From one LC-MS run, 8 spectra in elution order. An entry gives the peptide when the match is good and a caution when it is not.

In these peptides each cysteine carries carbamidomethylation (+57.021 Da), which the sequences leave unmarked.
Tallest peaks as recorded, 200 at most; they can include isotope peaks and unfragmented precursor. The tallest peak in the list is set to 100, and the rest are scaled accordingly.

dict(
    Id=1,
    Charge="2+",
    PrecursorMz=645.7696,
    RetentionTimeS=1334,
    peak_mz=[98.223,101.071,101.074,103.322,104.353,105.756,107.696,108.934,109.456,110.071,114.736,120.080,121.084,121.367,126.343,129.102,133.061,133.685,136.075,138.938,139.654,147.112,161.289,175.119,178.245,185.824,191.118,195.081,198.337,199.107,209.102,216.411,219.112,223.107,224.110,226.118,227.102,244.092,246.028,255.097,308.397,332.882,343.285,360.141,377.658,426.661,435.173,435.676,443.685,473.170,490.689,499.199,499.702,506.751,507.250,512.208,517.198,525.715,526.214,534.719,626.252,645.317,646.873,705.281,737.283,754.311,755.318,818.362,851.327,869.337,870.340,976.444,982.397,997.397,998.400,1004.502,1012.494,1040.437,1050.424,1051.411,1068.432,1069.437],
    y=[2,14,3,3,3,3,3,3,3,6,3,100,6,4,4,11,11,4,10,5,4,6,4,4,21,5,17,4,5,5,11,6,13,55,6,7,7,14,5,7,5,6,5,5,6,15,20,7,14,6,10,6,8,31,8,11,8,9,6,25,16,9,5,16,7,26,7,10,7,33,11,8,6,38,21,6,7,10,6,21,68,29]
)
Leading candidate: AHSTDNQDQAFG
P(correct): 0.99
Chemical formula: C52H75N17O22; Matched intensity: 67%; Measured neutral mass: 1289.525 Da; Order not shown by the fragments: A1-H2, S3-D5, F11-G12
Peak assignments: 101.07 [imm. Q]; 110.07 [imm. H]; 120.08 [imm. F]; 121.08 [imm. F iso1]; 191.12 [AF-CO internal]; 209.10 [b2]; 219.11 [AF internal]; 223.11 [y2]; 224.11 [y2 iso1]; 244.09 [QD internal]; 377.66 [b7^2]; 426.66 [b8-NH3^2]; 435.17 [b8^2]; 435.68 [b8^2 iso1]; 490.69 [b9-NH3^2]; 499.20 [b9^2]; 512.21 [b5]; 525.72 [b10-H2O^2]; 526.21 [b10-H2O^2 iso1]; 534.72 [b10^2]; 626.25 [b6]; 737.28 [b7-NH3]; 754.31 [b7]; 755.32 [b7 iso1]; 851.33 [b8-H2O]; 869.34 [b8]; 870.34 [b8 iso1]; 997.40 [b9]; 998.40 [b9 iso1]; 1040.44 [a10]; 1050.42 [b10-H2O]; 1051.41 [b10-NH3]; 1068.43 [b10]; 1069.44 [b10 iso1]

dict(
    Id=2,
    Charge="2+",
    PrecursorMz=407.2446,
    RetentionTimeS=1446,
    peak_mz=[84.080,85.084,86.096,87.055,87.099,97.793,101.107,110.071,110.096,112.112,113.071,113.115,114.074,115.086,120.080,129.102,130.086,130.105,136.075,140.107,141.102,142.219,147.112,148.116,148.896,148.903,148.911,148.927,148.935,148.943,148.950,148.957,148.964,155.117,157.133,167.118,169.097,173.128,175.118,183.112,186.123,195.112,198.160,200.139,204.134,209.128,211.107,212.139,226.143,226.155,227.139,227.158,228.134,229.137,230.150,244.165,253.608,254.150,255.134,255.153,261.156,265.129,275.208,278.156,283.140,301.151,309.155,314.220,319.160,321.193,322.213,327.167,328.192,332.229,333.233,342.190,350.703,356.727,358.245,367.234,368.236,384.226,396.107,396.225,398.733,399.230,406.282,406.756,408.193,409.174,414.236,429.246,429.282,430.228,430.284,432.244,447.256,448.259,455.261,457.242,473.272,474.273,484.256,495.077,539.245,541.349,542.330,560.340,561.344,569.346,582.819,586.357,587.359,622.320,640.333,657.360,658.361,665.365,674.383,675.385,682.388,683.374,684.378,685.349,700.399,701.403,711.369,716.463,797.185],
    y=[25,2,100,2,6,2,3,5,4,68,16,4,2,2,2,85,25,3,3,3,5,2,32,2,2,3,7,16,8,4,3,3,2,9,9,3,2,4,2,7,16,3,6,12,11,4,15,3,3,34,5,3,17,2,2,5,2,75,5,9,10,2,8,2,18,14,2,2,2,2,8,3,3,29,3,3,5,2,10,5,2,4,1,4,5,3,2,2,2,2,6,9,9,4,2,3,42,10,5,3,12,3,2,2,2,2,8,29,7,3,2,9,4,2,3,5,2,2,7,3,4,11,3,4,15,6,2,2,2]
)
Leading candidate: unidentified
Measured neutral mass: 812.475 Da

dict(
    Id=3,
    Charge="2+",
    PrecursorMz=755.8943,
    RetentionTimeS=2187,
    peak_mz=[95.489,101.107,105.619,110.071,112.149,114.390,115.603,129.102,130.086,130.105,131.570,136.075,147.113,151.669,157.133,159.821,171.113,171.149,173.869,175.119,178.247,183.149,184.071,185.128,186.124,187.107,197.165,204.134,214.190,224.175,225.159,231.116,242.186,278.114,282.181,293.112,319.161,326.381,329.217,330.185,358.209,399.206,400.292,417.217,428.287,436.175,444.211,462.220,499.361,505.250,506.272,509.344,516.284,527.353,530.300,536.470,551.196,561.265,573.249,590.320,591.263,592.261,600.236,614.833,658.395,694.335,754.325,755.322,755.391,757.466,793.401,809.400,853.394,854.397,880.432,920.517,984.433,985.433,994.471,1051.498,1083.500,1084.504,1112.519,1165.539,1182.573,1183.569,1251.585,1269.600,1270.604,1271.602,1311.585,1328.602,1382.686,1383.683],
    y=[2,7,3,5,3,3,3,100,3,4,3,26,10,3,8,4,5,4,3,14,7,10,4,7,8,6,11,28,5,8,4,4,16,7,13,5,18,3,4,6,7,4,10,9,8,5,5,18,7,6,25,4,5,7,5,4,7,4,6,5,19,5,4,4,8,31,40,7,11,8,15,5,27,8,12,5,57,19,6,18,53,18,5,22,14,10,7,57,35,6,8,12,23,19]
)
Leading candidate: KLSVVMVYEE(+14.02)DGK
P(correct): 0.90
Chemical formula: C67H111N15O22S; Matched intensity: 67%; Measured neutral mass: 1509.774 Da; Order not shown by the fragments: V7-Y8
Peak assignments: 101.11 [a1]; 129.10 [y1-H2O]; 130.09 [y1-NH3]; 130.11 [y1-H2O iso1]; 136.08 [imm. Y]; 147.11 [y1]; 186.12 [y2-H2O]; 187.11 [y2-NH3]; 204.13 [y2]; 214.19 [a2]; 224.18 [b2-H2O]; 225.16 [b2-NH3]; 231.12 [VM internal]; 242.19 [b2]; 293.11 [YE internal]; 319.16 [y3]; 329.22 [b3]; 330.19 [VVM internal]; 400.29 [a4]; 417.22 [SVVM internal]; 428.29 [b4]; 444.21 [y4-H2O]; 462.22 [y4]; 499.36 [a5]; 509.34 [b5-H2O]; 516.28 [b9-H2O^2]; 527.35 [b5]; 551.20 [YEE(+14.02)D internal]; 573.25 [y5-H2O]; 591.26 [y5]; 592.26 [y5 iso1]; 658.40 [b6]; 853.39 [y7]; 854.40 [y7 iso1]; 984.43 [y8]; 985.43 [y8 iso1]; 1083.50 [y9]; 1084.50 [y9 iso1]; 1165.54 [y10-NH3]; 1182.57 [y10]; 1183.57 [y10 iso1]; 1251.59 [y11-H2O]; 1269.60 [y11]; 1270.60 [y11 iso1]; 1271.60 [y11 iso2]; 1382.69 [y12]; 1383.68 [y12 iso1]

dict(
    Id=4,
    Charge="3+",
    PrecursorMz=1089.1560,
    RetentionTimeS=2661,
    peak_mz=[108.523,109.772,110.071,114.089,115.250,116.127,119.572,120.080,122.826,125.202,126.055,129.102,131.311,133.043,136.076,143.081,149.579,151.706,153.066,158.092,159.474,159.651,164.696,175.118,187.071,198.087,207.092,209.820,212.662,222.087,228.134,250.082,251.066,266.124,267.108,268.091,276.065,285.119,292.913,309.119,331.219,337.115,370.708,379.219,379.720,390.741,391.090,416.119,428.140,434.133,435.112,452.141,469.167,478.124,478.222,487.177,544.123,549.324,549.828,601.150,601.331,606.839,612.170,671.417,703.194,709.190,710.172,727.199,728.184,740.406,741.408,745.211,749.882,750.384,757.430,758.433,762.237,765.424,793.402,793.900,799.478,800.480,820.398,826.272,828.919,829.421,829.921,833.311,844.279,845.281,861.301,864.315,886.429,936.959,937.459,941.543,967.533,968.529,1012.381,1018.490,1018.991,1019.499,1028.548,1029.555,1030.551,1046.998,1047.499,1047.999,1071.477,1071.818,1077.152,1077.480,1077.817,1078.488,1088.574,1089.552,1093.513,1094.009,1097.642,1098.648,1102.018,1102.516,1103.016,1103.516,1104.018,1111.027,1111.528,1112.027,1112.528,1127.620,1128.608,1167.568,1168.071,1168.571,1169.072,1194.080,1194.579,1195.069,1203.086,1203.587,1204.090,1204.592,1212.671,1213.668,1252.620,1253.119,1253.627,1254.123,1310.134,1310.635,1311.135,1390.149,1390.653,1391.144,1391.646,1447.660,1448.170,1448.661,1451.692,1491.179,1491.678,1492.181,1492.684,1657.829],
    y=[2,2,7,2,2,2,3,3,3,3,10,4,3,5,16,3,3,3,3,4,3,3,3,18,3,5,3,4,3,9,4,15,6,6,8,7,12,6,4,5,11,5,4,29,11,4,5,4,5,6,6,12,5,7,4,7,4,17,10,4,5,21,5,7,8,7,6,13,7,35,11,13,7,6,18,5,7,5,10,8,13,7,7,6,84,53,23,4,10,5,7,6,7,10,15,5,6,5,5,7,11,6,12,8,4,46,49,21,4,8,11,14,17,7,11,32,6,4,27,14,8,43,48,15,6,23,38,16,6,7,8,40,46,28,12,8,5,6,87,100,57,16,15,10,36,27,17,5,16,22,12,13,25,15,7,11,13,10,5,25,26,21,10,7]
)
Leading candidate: (+42.01)-QNSDCDVAIQGYTDASGNDDINIPLSERR
P(correct): 0.85
Chemical formula: C132H209N41O54S; Matched intensity: 79%; Measured neutral mass: 3264.446 Da; Order not shown by the fragments: Q1-N2, G17-D19, I21-I23, P24-E27
Peak assignments: 133.04 [imm. C(cam)]; 136.08 [imm. Y]; 143.08 [a1]; 158.09 [y1-NH3]; 175.12 [y1]; 187.07 [DA internal]; 228.13 [IN internal]; 267.11 [b2-H2O]; 268.09 [b2-NH3]; 276.07 [DC internal]; 285.12 [b2]; 331.22 [y2]; 370.71 [y6-NH3^2]; 379.22 [y6^2]; 379.72 [y6^2 iso1]; 391.09 [DCD internal]; 469.17 [b4-H2O]; 478.12 [SDCD internal]; 487.18 [b4]; 549.32 [y9^2]; 549.83 [y9^2 iso1]; 606.84 [y10^2]; 740.41 [y6-NH3]; 741.41 [y6-NH3 iso1]; 745.21 [b6-NH3]; 749.88 [y13^2]; 750.38 [y13^2 iso1]; 757.43 [y6]; 758.43 [y6 iso1]; 762.24 [b6]; 793.40 [y14^2]; 793.90 [y14^2 iso1]; 820.40 [y15-NH3^2]; 828.92 [y15^2]; 829.42 [y15^2 iso1]; 829.92 [y15^2 iso2]; 833.31 [a7]; 844.28 [b7-NH3]; 845.28 [b7-NH3 iso1]; 861.30 [b7]; 886.43 [y16^2]; 936.96 [y17^2]; 937.46 [y17^2 iso1]; 967.53 [y8-NH3]; 968.53 [y8-NH3 iso1]; 1018.49 [y18^2]; 1018.99 [y18^2 iso1]; 1019.50 [y18^2 iso2]; 1047.00 [y19^2]; 1047.50 [y19^2 iso1]; 1048.00 [y19^2 iso2]; 1097.64 [y9]; 1098.65 [y9 iso1]; 1102.02 [y20-H2O^2]; 1102.52 [y20-NH3^2]; 1103.02 [y20-NH3^2 iso1]; 1103.52 [y20-NH3^2 iso2]; 1104.02 [y20-NH3^2 iso3]; 1111.03 [y20^2]; 1111.53 [y20^2 iso1]; 1112.03 [y20^2 iso2]; 1112.53 [y20^2 iso3]; 1167.57 [y21^2]; 1168.07 [y21^2 iso1]; 1168.57 [y21^2 iso2]; 1169.07 [y21^2 iso3]; 1194.08 [y22-H2O^2]; 1194.58 [y22-H2O^2 iso1]; 1203.09 [y22^2]; 1203.59 [y22^2 iso1]; 1204.09 [y22^2 iso2]; 1204.59 [y22^2 iso3]; 1212.67 [y10]; 1213.67 [y10 iso1]; 1252.62 [y23^2]; 1253.12 [y23^2 iso1]; 1253.63 [y23^2 iso2]; 1254.12 [y23^2 iso3]; 1310.13 [y24^2]; 1310.64 [y24^2 iso1]; 1311.14 [y24^2 iso2]; 1390.15 [y25^2]; 1390.65 [y25^2 iso1]; 1391.14 [y25^2 iso2]; 1391.65 [y25^2 iso3]; 1447.66 [y26^2]; 1448.17 [y26^2 iso1]; 1448.66 [y26^2 iso2]; 1491.18 [y27^2]; 1491.68 [y27^2 iso1]; 1492.18 [y27^2 iso2]; 1492.68 [y27^2 iso3]

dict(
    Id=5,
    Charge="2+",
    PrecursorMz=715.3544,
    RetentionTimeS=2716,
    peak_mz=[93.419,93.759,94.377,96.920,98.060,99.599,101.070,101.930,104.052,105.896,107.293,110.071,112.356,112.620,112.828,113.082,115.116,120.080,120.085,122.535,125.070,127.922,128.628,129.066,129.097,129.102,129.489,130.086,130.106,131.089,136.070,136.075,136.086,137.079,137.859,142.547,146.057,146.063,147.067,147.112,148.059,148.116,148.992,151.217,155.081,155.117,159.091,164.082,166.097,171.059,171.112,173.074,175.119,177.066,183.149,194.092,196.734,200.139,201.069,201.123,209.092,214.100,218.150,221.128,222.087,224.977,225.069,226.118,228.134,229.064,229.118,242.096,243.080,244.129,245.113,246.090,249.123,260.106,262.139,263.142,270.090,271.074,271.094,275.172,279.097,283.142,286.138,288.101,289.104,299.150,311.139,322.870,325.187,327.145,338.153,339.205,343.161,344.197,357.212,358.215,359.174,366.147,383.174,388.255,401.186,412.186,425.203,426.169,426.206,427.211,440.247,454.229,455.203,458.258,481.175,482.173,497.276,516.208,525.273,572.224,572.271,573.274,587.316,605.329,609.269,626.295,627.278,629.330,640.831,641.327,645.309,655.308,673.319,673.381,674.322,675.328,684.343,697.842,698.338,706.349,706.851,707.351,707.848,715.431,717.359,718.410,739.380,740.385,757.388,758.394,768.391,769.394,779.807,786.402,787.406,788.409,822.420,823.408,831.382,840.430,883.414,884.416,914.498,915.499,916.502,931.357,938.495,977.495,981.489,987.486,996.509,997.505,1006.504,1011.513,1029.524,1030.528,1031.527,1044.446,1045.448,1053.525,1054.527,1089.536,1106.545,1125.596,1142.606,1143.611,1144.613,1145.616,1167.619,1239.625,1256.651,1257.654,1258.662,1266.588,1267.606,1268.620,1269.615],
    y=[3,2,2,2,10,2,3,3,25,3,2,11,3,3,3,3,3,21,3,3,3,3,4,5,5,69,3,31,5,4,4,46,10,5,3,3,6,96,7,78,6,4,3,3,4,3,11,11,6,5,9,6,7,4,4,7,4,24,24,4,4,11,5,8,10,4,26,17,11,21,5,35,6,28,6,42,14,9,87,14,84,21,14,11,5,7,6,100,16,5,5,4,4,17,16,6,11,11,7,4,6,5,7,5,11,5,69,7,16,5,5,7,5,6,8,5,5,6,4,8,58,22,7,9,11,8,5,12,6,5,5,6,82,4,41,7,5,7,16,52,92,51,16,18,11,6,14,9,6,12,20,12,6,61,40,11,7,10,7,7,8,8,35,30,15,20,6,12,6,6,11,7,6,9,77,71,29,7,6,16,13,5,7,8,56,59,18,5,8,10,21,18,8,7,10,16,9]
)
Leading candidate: (+42.01)-MNIDKLTFYDK
P(correct): 0.80
Measured neutral mass: 1428.694 Da
Peak assignments: 104.05 [imm. M]; 120.08 [imm. F]; 129.10 [y1-H2O]; 130.09 [y1-NH3]; 130.11 [y1-H2O iso1]; 131.09 [y1-NH3 iso1]; 136.08 [imm. Y]; 137.08 [imm. Y iso1]; 146.06 [a1]; 147.07 [a1 iso1]; 147.11 [y1]; 148.12 [y1 iso1]; 200.14 [NI-CO internal]; 201.12 [ID-CO internal]; 221.13 [TF-CO internal]; 228.13 [NI internal]; 229.12 [ID internal]; 244.13 [y2-H2O]; 245.11 [y2-NH3]; 249.12 [TF internal]; 260.11 [a2]; 262.14 [y2]; 263.14 [y2 iso1]; 270.09 [b2-H2O]; 271.07 [b2-NH3]; 271.09 [b2-H2O iso1]; 279.10 [YD internal]; 283.14 [FY-CO internal]; 288.10 [b2]; 289.10 [b2 iso1]; 311.14 [FY internal]; 343.16 [NID internal]; 357.21 [IDK internal]; 383.17 [b3-H2O]; 401.19 [b3]; 412.19 [TFY internal]; 425.20 [y3]; 426.17 [FYD internal]; 426.21 [y3 iso1]; 427.21 [y3 iso2]; 458.26 [DKLT internal]; 516.21 [b4]; 525.27 [LTFY internal]; 572.27 [y4]; 573.27 [y4 iso1]; 626.30 [b5-H2O]; 627.28 [b5-NH3]; 655.31 [y5-H2O]; 673.32 [y5]; 674.32 [y5 iso1]; 675.33 [y5 iso2]; 706.35 [parent-H2O^2]; 739.38 [b6-H2O]; 740.39 [b6-H2O iso1]; 757.39 [b6]; 768.39 [y6-H2O]; 769.39 [y6-H2O iso1]; 786.40 [y6]; 787.41 [y6 iso1]; 788.41 [y6 iso2]; 840.43 [b7-H2O]; 914.50 [y7]; 915.50 [y7 iso1]; 916.50 [y7 iso2]; 1011.51 [y8-H2O]; 1029.52 [y8]; 1030.53 [y8 iso1]; 1031.53 [y8 iso2]; 1142.61 [y9]; 1143.61 [y9 iso1]; 1144.61 [y9 iso2]; 1145.62 [y9 iso3]; 1239.63 [y10-NH3]; 1256.65 [y10]; 1257.65 [y10 iso1]; 1258.66 [y10 iso2]

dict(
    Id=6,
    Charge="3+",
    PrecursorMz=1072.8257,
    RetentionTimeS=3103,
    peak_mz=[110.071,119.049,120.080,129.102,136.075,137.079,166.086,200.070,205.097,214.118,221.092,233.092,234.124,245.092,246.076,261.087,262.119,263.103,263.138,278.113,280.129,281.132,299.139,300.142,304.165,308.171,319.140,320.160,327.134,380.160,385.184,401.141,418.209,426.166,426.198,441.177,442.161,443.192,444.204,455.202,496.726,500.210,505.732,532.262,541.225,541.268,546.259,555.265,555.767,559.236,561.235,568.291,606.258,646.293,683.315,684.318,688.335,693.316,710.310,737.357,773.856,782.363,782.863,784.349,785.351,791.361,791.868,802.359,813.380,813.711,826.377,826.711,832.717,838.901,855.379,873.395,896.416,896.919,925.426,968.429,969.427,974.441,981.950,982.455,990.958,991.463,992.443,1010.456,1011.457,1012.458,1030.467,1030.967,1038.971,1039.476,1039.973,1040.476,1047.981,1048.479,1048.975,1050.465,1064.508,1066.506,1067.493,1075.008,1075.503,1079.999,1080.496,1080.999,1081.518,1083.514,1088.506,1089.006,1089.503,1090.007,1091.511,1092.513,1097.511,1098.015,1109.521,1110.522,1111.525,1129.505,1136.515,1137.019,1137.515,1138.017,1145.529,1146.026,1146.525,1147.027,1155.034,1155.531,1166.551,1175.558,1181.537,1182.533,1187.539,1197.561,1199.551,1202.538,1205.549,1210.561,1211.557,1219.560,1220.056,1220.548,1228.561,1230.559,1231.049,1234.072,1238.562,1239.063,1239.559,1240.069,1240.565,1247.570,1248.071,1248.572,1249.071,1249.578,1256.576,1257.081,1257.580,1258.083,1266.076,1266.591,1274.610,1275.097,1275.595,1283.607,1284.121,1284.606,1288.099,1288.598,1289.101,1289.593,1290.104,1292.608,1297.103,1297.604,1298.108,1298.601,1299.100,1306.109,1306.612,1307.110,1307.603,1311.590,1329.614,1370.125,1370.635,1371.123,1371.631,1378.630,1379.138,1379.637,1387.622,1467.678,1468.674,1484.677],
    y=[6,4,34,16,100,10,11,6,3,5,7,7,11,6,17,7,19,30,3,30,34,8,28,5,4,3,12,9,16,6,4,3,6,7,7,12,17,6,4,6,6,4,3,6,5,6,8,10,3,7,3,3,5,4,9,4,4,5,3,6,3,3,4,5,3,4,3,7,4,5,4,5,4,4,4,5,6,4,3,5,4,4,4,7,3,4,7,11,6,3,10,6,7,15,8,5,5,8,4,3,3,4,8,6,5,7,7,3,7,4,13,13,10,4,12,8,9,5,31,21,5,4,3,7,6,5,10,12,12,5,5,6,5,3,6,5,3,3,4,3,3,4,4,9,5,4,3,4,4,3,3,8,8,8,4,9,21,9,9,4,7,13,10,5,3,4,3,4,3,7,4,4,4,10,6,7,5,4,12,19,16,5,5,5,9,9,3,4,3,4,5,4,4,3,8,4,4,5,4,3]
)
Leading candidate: EDKADKDAHVW(+15.99)GVNLDGNNVNFGVYYNF
P(correct): 0.90
Chemical formula: C144H202N38O47; Matched intensity: 66%; Measured neutral mass: 3215.455 Da; Order not shown by the fragments: E1-A4, K6-D7, G12-V13, L15-N18, N21-G23
Peak assignments: 110.07 [imm. H]; 120.08 [imm. F]; 136.08 [imm. Y]; 137.08 [imm. Y iso1]; 166.09 [y1]; 205.10 [FG internal]; 214.12 [VN internal]; 262.12 [y2-H2O]; 263.10 [y2-NH3]; 263.14 [VY internal]; 278.11 [YN internal]; 280.13 [y2]; 281.13 [y2 iso1]; 299.14 [YY-CO internal]; 300.14 [YY-CO internal iso1]; 304.17 [FGV internal]; 308.17 [AHV internal]; 319.14 [NFG internal]; 320.16 [GVY internal]; 327.13 [YY internal]; 385.18 [GNNV internal]; 401.14 [DGNN internal]; 418.21 [VNFG internal]; 426.17 [y3-NH3]; 426.20 [b4-H2O]; 441.18 [YYN internal]; 443.19 [y3]; 444.20 [b4]; 496.73 [b9-H2O^2]; 505.73 [b9^2]; 541.23 [b5-H2O]; 546.26 [b10-H2O^2]; 555.27 [b10^2]; 555.77 [b10^2 iso1]; 559.24 [b5]; 606.26 [y4]; 782.36 [b14-H2O^2]; 782.86 [b14-NH3^2]; 784.35 [b7-H2O]; 785.35 [b7-H2O iso1]; 791.36 [b14^2]; 791.87 [b14^2 iso1]; 802.36 [b7]; 838.90 [b15-H2O^2]; 855.38 [b8-H2O]; 873.40 [b8]; 896.42 [b16-H2O^2]; 896.92 [b16-H2O^2 iso1]; 925.43 [b17-NH3^2]; 981.95 [b18-H2O^2]; 982.46 [a9]; 990.96 [b18^2]; 991.46 [b18^2 iso1]; 992.44 [b9-H2O]; 1010.46 [b9]; 1011.46 [b9 iso1]; 1012.46 [b9 iso2]; 1038.97 [b19-H2O^2]; 1039.48 [b19-H2O^2 iso1]; 1039.97 [b19-H2O^2 iso2]; 1040.48 [b19-H2O^2 iso3]; 1047.98 [b19^2]; 1048.48 [b19^2 iso1]; 1048.98 [b19^2 iso2]; 1088.51 [b20-H2O^2]; 1089.01 [b20-H2O^2 iso1]; 1089.50 [b20-H2O^2 iso2]; 1090.01 [b20-H2O^2 iso3]; 1091.51 [b10-H2O]; 1092.51 [b10-H2O iso1]; 1097.51 [b20^2]; 1098.02 [b20^2 iso1]; 1109.52 [b10]; 1110.52 [b10 iso1]; 1111.53 [b10 iso2]; 1145.53 [b21-H2O^2]; 1146.03 [b21-H2O^2 iso1]; 1146.53 [b21-H2O^2 iso2]; 1147.03 [b21-H2O^2 iso3]; 1199.55 [y21-NH3^2]; 1247.57 [b23-H2O^2]; 1248.07 [b23-NH3^2]; 1248.57 [b23-NH3^2 iso1]; 1249.07 [b23-NH3^2 iso2]; 1249.58 [b23-NH3^2 iso3]; 1256.58 [b23^2]; 1257.08 [b23^2 iso1]; 1257.58 [b23^2 iso2]; 1258.08 [b23^2 iso3]; 1283.61 [a11]; 1284.61 [a11 iso1]; 1297.10 [b24-H2O^2]; 1297.60 [b24-H2O^2 iso1]; 1298.11 [b24-H2O^2 iso2]; 1298.60 [b24-H2O^2 iso3]; 1306.11 [b24^2]; 1306.61 [b24^2 iso1]; 1307.11 [b24^2 iso2]; 1307.60 [b24^2 iso3]; 1311.59 [b11]; 1329.61 [y23^2]; 1378.63 [b25-H2O^2]; 1379.14 [b25-NH3^2]; 1379.64 [b25-NH3^2 iso1]; 1467.68 [b13]; 1468.67 [b13 iso1]

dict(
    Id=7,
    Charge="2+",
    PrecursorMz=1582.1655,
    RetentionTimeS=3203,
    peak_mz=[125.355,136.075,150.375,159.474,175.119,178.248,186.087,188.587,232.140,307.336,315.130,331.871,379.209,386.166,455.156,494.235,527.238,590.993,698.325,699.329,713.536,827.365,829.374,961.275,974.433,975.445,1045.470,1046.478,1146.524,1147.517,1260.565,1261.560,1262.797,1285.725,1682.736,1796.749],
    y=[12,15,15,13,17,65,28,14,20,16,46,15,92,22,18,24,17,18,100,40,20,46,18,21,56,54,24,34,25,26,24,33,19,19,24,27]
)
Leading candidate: NAEAYEGFGGGWQNSGNYNTAFEGFDFGR isolated at M+1
P(correct): 0.80
Measured neutral mass: 3162.316 Da (M+1 peak)
Peak assignments: 136.08 [imm. Y]; 175.12 [y1]; 186.09 [b2]; 232.14 [y2]; 315.13 [b3]; 379.21 [y3]; 386.17 [b4]; 494.24 [y4]; 698.33 [y6]; 699.33 [y6 iso1]; 827.37 [y7]; 974.43 [y8]; 975.45 [y8 iso1]; 1045.47 [y9]; 1046.48 [y9 iso1]; 1146.52 [y10]; 1260.57 [y11]; 1261.56 [y11 iso1]

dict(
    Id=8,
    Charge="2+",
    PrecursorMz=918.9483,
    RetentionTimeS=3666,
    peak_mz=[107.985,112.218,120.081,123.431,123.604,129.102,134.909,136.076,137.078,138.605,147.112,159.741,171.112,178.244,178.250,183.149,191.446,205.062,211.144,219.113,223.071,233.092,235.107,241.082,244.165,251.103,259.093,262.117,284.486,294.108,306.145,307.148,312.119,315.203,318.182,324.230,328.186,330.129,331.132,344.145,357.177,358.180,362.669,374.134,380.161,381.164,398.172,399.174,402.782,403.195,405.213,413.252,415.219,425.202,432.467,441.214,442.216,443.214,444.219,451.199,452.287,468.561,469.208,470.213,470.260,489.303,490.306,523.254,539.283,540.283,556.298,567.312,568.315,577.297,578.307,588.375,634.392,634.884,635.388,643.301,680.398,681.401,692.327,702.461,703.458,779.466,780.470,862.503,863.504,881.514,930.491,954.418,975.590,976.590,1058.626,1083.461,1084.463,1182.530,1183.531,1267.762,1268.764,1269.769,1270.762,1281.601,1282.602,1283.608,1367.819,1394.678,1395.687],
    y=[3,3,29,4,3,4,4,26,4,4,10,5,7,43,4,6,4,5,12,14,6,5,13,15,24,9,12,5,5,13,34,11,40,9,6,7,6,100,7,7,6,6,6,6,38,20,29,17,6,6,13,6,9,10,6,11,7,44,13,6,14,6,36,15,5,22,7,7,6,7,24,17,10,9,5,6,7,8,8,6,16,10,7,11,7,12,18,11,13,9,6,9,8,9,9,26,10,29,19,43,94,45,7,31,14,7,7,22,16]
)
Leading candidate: (+42.01)-ESAIIVVEDFDFDAPK
P(correct): 0.90
Chemical formula: C84H125N17O29; Matched intensity: 36%; Taxon: Prevotella intermedia; Measured neutral mass: 1835.882 Da; Order not shown by the fragments: E1-S2, D9-F10, F12-D13
Peak assignments: 120.08 [imm. F]; 129.10 [y1-H2O]; 147.11 [y1]; 241.08 [b2-H2O]; 244.17 [y2]; 259.09 [b2]; 312.12 [b3-H2O]; 315.20 [y3]; 328.19 [VVE internal]; 330.13 [b3]; 331.13 [b3 iso1]; 344.15 [VED internal]; 415.22 [a4]; 425.20 [b4-H2O]; 443.21 [b4]; 444.22 [b4 iso1]; 556.30 [b5]; 577.30 [y5]; 692.33 [y6]; 954.42 [y8]; 1083.46 [y9]; 1084.46 [y9 iso1]; 1182.53 [y10]; 1183.53 [y10 iso1]; 1281.60 [y11]; 1282.60 [y11 iso1]; 1283.61 [y11 iso2]; 1394.68 [y12]; 1395.69 [y12 iso1]

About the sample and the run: The sample originates from Prevotella intermedia ATCC 25611 = DSM 20706. Sample details: strain: ATCC 25611. Proteins were digested with trypsin. Spectra from Orbitrap Fusion Lumos.